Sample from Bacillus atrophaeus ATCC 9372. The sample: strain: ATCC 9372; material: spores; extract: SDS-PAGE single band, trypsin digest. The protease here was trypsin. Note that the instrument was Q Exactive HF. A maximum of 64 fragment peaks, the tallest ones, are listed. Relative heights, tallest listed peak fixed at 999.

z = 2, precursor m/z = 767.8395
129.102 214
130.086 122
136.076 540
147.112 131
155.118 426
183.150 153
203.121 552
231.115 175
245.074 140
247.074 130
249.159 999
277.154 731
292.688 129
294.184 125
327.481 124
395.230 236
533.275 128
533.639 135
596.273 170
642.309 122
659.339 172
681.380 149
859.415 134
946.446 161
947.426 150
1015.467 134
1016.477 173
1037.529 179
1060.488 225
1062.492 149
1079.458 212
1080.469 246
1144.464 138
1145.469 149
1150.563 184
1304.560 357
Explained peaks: 129.102: y1-H2O+; 130.086: y1-NH3+; 136.076: imm(Y); 147.112: y1+; 203.121: a2+; 231.115: b2+; 245.074: internal-DE; 247.074: internal-MD; 277.154: y2-NH3+; 294.184: y2+; 395.230: y3+; 642.309: y5-NH3+; 659.339: y5+; 859.415: y7+; 946.446: y8+; 1060.488: y9+; 1304.560: y11+
Leading candidate: VMDENSAQ[+0.9840]TYTFK
Confidence: 95%
Chemical formula: C66H99N15O25S | Share of listed intensity explained: 51% | Bonds covered: 8 of 12 | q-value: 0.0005 | Protein match: Dihydrolipoyl dehydrogenase (BATR1942_05075, A0ABM5LVS4) | Residues: 129-141 | Organism: Bacillus atrophaeus | Order taken from the database: V1-M2, D3-E4, A7-Q8, T9-Y10